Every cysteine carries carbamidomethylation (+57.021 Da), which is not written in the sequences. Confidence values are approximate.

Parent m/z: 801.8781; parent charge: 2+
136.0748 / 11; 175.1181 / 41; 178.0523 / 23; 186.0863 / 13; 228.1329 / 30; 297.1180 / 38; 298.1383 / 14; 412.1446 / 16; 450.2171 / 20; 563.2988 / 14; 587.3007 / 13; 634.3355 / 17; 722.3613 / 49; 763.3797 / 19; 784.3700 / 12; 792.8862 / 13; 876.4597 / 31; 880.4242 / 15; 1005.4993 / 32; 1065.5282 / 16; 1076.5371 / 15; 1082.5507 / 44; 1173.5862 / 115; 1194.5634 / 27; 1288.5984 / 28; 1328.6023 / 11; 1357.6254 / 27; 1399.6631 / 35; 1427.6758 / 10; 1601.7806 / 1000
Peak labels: y4 = 450.2171 | y5 +L = 563.2988 | y6 +A = 634.3355 | y7 +E = 763.3797 | y8 +L = 876.4597 | y9 +E = 1005.4993 | y10 +A = 1076.5371 | y11 +P = 1173.5862 | y11^2 = 587.3007 | y12 +D = 1288.5984 | y13-NH3 = 1399.6631 | b3-H2O = 297.1180 | b4-H2O = 412.1446 | int(PAE) = 298.1383
Top candidate: EGQDPAELEALSTDK
Estimated confidence: 0.99
PTMs: none; Bond coverage: 9 of 14; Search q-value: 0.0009; Neutral mass: 1601.742 Da

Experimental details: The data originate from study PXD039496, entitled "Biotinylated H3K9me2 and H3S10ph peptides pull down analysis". The sample was prepared from Mus musculus. Sample conditions: strain: EGFP-SSC cell line; material: spermatogonial stem cell lysate; time: 48 h differentiation co-culture; extract: biotin-streptavidin peptide pull-down, on-bead digest. The enzyme used for digestion was trypsin. What were the spectra measured on? Orbitrap Fusion Lumos. Peaks come from MaxQuant's processed lists, in which most multiply charged fragments are given as 1+.